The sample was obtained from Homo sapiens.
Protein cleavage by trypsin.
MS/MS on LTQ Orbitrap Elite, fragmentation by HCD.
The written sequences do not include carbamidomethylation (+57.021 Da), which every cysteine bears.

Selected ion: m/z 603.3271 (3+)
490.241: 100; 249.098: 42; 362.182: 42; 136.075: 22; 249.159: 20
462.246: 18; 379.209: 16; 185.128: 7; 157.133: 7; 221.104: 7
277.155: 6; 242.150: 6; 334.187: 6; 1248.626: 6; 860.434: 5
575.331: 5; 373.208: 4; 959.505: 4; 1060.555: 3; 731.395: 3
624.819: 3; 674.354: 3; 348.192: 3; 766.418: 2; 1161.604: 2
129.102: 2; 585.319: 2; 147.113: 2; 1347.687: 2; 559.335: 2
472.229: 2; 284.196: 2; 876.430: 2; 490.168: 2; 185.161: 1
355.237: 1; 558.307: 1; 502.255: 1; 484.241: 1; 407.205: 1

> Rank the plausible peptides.
YIAIVSTTVETKEPEK
Estimated confidence: near certain
Alternatives: none

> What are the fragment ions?
129.102 y1-H2O, 136.075 immonium Y, 147.113 y1, 249.159 a2, 277.155 b2, 284.196 AIV internal, 348.192 b3, 373.208 y3, 484.241 y4-H2O, 502.255 y4, 624.819 y11(2+), 674.354 y12(2+), 731.395 y6, 766.418 y14(2+), 860.434 y7, 959.505 y8, 1060.555 y9, 1161.604 y10, 1248.626 y11, 1347.687 y12